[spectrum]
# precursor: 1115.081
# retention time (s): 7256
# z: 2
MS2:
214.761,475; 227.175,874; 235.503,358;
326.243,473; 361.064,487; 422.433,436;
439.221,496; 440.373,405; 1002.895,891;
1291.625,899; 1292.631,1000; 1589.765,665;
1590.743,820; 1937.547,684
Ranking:
1. ILVLNSPSNPSGAVYNEAEVR: tentative, 60%
Identified fragments: y12 = 1291.625, y15 = 1589.765, b2 = 227.175, b3 = 326.243, y12 M+1 = 1292.631

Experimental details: The sample was taken from Chlorobaculum tepidum TLS. Experimental condition: material: whole cell lysate; time: 20 hours post incubation. Cleaved with trypsin. Method used for fragmentation: HCD.